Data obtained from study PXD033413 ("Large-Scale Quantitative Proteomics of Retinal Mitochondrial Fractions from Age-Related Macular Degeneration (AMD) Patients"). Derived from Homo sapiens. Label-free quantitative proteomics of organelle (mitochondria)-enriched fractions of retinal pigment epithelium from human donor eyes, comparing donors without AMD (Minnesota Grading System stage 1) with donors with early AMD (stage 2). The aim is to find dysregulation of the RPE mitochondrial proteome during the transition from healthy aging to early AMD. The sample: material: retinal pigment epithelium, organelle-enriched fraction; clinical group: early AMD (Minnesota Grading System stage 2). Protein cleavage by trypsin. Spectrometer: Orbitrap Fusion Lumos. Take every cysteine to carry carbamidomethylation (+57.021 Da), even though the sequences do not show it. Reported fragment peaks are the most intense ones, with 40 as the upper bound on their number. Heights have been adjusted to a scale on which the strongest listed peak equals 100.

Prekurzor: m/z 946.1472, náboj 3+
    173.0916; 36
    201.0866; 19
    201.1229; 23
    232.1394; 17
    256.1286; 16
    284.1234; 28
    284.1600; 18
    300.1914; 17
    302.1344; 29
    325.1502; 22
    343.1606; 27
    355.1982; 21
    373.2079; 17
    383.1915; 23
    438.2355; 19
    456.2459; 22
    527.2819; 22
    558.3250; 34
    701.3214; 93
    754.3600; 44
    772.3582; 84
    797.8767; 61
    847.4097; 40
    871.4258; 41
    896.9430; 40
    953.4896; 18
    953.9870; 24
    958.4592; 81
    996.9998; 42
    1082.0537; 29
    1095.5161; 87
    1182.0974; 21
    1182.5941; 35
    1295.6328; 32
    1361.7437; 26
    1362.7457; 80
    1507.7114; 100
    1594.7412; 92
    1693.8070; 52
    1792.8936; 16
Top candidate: TATSLAEGLSLVVSPDSIHSVAPENEGR
Est. probability: 99%
Lower-ranked matches: none
Formula: C120H198N34O45 | Calculated monoisotopic mass: 2835.4250 Da | Mass error: -1.9 ppm | Share of listed intensity explained: 83% | Bonds covered: 16 of 27 | Organism: Homo sapiens | Measured neutral mass: 2835.420 Da
Peaks accounted for: y_2 = 232.1394 | y_6 = 701.3214 | y_7 = 772.3582 | y_8 = 871.4258 | y_9 = 958.4592 | y_10 = 1095.5161 | y_12 = 1295.6328 | y_14 = 1507.7114 | y_14++ = 754.3600 | y_15 = 1594.7412 | y_15++ = 797.8767 | y_16 = 1693.8070 | y_16++ = 847.4097 | y_17 = 1792.8936 | y_17++ = 896.9430 | y_18++ = 953.4896 | y_19++ = 996.9998 | y_21++ = 1082.0537 | y_23++ = 1182.0974 | b_2 = 173.0916 | b_3-H2O = 256.1286 | b_4-H2O = 343.1606 | b_5-H2O = 456.2459 | b_6-H2O = 527.2819 | internal AE = 201.0866 | internal SL = 201.1229 | internal VSP = 284.1600 | internal SLV = 300.1914 | internal SVAP = 355.1982 | internal ATSL = 373.2079 | y_18++ 13C = 953.9870 | y_23++ 13C = 1182.5941